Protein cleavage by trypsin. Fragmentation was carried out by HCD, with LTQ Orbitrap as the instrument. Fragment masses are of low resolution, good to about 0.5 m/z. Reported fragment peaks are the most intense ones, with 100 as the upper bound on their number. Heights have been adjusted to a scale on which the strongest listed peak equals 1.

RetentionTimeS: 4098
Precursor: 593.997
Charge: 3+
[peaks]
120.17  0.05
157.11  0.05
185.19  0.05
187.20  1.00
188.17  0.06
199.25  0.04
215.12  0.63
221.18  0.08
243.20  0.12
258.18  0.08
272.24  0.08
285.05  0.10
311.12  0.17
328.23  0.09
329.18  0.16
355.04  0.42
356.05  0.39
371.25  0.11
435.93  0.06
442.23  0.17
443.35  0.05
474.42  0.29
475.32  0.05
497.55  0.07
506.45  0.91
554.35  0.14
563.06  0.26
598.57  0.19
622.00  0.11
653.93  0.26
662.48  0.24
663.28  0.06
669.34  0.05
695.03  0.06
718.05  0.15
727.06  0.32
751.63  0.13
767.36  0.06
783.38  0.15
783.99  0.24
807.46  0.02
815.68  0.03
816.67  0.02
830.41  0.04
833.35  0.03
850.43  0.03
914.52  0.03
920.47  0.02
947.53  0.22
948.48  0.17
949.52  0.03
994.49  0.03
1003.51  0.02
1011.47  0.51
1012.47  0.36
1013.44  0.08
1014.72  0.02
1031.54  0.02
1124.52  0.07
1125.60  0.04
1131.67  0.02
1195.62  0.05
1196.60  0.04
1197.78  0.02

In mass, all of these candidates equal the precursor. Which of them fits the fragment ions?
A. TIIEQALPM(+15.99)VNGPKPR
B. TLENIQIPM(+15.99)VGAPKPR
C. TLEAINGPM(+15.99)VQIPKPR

TIIEQALPM(+15.99)VNGPKPR, choice A.

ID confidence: 0.99
Interpreted peaks: 157.11 y1-H2O, 187.20 a2, 215.12 b2, 272.24 y2, 328.23 b3, 442.23 y12^3, 506.45 y9^2, 554.35 y5, 563.06 y10^2, 598.57 y11^2, 662.48 y12^2, 718.05 y13-H2O^2, 727.06 y13^2, 767.36 y7, 783.38 y14^2, 914.52 y8, 994.49 y9-NH3, 1011.47 y9, 1012.47 y9+i, 1124.52 y10, 1125.60 y10+i, 1195.62 y11, 1196.60 y11+i